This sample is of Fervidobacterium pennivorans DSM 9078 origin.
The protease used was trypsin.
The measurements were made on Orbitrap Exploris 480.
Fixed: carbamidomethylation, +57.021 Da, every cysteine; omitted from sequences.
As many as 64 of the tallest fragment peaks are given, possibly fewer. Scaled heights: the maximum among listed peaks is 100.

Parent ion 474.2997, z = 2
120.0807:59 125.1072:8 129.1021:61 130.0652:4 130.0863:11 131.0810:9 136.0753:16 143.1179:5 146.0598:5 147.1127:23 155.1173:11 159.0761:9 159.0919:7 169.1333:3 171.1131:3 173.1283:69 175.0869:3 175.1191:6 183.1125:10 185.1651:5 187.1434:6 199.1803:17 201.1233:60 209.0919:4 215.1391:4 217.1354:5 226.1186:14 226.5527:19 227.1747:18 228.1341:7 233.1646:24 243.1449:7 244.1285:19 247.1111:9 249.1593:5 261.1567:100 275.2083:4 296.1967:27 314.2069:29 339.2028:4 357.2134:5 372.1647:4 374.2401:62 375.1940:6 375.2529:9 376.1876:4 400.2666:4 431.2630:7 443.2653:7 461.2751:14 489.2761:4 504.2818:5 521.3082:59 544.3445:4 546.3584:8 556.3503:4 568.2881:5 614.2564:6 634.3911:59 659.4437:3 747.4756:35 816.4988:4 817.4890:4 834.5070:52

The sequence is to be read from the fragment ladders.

The precursor m/z of 474.2997 at charge 2+ translates to a neutral mass of 946.585 Da.

y ions, from the C-terminus, starting at water plus a proton (19.018):
y1 147.1127: +128.0949 = K
y2 261.1567: +114.0440 = N
y3 374.2401: +113.0834 = L/I
y4 521.3082: +147.0681 = F
y5 634.3911: +113.0829 = L/I
y6 747.4756: +113.0845 = L/I
y7 834.5070: +87.0314 = S
The gap from the last y ion to the whole peptide (MH+) is 113.09, which corresponds to L/I

b ladder from the N-terminus, baseline proton = 1.007:
b2 201.1233: +200.1160 = a gap that fits L/I + S, or T + V (order open)
b3 314.2069: +113.0836 = L/I

Sequence matched: LSILFLNK (theoretical mass 946.585 Da). The mass differences alone cannot distinguish L from I.

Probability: 99%
Explained peaks: Imm-F (120.0807) | y1-H2O (129.1021) | y1-NH3 (130.0863) | y1 (147.1127) | a2 (173.1283) | b2-H2O (183.1125) | IL-CO internal (199.1803) | b2 (201.1233) | IL internal (227.1747) | LN internal (228.1341) | y2-H2O (243.1449) | y2-NH3 (244.1285) | y2 (261.1567) | b3-H2O (296.1967) | b3 (314.2069) | y3-NH3 (357.2134) | y3 (374.2401) | SILF internal (461.2751) | y4-NH3 (504.2818) | y4 (521.3082) | b5-H2O (556.3503) | y5 (634.3911) | y6 (747.4756) | y7-H2O (816.4988) | y7-NH3 (817.4890) | y7 (834.5070)